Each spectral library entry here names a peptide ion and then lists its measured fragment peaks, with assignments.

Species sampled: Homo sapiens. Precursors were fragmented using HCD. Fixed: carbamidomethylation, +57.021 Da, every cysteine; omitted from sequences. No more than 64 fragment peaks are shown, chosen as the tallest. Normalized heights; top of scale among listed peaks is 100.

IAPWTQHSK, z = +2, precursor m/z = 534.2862
110.072 51 immonium H
120.082 14
125.071 13
129.103 32 y1-H2O
130.065 15
130.087 18 y1-NH3
136.076 4
141.103 3 int(AP-CO)
147.113 17 y1
157.134 26 a2
159.092 28 immonium W
169.099 3 int(AP)
175.120 3
185.129 15 b2
186.124 4
195.088 8
204.135 12
223.156 13
234.127 8
234.146 8 y2
251.151 7
256.146 20 int(PW-CO)
261.138 3
284.141 16 int(PW)
285.141 4
289.134 12
291.167 14
303.146 4
306.161 18
308.173 3
320.176 3
367.171 3 int(TQH)
368.199 26
371.204 11 y3
385.190 7 y6-NH3(2+)
393.698 3 y6(2+)
404.249 4
421.219 7
429.233 3
433.223 24 y7-H2O(2+)
441.733 10
442.226 100 y7(2+)
449.218 4
453.210 3
471.221 3
477.745 15 y8(2+)
513.242 3
526.260 26
541.313 4
582.296 3 y5-H2O
598.331 11
600.310 37 y5
620.271 3
648.260 3
650.301 6
717.373 3
735.393 27
768.369 3
786.391 30 y6
819.383 10
857.440 8
865.430 3 y7-H2O
882.457 3
883.444 28 y7
Chance of being right: 99%